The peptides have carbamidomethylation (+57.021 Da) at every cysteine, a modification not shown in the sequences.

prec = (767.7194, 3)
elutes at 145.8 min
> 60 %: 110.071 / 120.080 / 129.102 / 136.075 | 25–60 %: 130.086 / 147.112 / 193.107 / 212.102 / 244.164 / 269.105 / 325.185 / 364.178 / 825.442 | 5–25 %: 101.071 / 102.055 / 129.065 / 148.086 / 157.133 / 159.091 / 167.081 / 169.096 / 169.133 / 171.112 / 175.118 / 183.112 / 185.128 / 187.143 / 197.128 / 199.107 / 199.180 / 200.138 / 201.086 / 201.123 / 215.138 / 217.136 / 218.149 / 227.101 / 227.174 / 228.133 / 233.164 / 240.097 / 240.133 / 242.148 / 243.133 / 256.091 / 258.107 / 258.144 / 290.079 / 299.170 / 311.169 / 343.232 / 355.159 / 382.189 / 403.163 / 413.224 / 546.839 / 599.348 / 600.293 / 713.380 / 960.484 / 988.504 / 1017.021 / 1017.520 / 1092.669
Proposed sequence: HMIAFIEQEAIEKAEEVDAK
Estimated confidence: fairly confident
Other contenders: -
Mods: none
Calculated monoisotopic mass: 2300.1358 Da
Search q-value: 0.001
Species: Brugia malayi
Neutral mass: 2300.136 Da
Peaks accounted for: H immonium = 110.07, y1-H2O = 129.10, F immonium = 120.08, b2 = 269.11, y1 = 147.11, y1-NH3 = 130.09, b3-H2O = 364.18, y2 = 218.15, E immonium = 102.06, y18 2+ isotope = 1017.52, b3 = 382.19, Q immonium = 101.07, y2-H2O = 200.14, y2-NH3 = 201.12, b5 = 600.29, y18 2+ = 1017.02, b6 = 713.38, y17 2+ = 960.48

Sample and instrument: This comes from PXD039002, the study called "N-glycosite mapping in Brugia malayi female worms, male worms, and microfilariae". The biological material was derived from Brugia malayi. Recorded for this sample: material: microfilariae; time: microfilariae; treatment: PNGase F deglycosylation in 18O water; extract: total tryptic peptides (no enrichment). Proteolysis was carried out with trypsin. The peptide ions were fragmented by HCD; the mass spectrometer was Q Exactive.